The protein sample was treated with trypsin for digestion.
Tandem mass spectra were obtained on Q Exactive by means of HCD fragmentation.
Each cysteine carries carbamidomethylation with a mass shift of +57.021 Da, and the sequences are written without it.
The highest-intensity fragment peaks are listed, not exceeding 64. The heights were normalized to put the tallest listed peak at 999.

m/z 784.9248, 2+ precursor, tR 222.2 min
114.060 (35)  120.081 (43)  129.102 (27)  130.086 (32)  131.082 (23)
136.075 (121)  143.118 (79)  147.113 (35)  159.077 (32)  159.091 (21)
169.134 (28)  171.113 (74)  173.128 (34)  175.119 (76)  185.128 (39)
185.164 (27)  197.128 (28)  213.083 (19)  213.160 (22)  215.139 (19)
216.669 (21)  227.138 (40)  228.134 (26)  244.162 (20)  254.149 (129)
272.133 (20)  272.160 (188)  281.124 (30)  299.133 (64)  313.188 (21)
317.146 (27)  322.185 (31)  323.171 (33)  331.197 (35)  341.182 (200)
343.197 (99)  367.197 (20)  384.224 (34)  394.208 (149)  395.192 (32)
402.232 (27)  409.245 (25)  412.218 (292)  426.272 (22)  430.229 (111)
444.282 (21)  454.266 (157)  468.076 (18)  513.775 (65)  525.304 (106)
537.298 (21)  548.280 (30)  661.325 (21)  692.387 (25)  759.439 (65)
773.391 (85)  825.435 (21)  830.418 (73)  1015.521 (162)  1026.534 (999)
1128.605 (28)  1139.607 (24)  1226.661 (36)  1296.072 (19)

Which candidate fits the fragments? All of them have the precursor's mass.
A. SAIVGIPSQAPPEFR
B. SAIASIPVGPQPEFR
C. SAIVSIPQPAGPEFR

B, that is, SAIASIPVGPQPEFR. A count of matched b and y ions gives 5 for A, 13 for B and 6 for C.

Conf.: 0.99
What each peak is: 1026.534: y9; 412.218: b5-H2O; 272.160: b3; 254.149: b3-H2O; 430.229: b5; 525.304: b6-H2O; 343.197: b4; 773.391: y6; 175.119: y1; 830.418: y7; 513.775: y9 2+; 120.081: immonium F; 185.128: internal AI; 1226.661: y11; 323.171: internal PQP; 159.077: b2; 322.185: y2; 548.280: y4; 197.128: internal PV; 169.134: internal PV-CO; 402.232: a5; 1139.607: y10; 131.082: a2; 244.162: a3